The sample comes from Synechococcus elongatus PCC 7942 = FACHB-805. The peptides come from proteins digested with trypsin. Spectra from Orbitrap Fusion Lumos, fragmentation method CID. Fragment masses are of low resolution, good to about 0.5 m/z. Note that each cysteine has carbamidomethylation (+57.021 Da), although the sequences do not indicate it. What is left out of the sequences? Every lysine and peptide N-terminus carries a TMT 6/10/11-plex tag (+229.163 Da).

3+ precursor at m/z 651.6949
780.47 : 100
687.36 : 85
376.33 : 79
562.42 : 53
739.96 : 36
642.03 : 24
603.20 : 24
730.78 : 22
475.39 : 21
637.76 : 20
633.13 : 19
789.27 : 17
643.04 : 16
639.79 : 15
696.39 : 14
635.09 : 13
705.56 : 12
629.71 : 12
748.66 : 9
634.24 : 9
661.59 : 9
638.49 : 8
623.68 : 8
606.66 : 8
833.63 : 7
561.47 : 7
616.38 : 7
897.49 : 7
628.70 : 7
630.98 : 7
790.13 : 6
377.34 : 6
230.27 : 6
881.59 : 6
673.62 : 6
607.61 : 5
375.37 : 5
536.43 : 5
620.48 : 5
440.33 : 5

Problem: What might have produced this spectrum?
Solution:
#1 FQSIGADQESVSVK (high, 99%)

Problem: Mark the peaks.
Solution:
376.33  y1
475.39  y2
562.42  y3
661.59  y4
687.36  b11-H2O 2+ or b4-H2O
696.39  b11 2+
705.56  b4
739.96  b12 2+
748.66  y5
789.27  y13 2+
833.63  b6

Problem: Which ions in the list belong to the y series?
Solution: y1, y2, y3, y4, y5 and y13.

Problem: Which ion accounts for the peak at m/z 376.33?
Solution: m/z 376.33 is labelled y1, which refers to the last residue (K), charge 1+.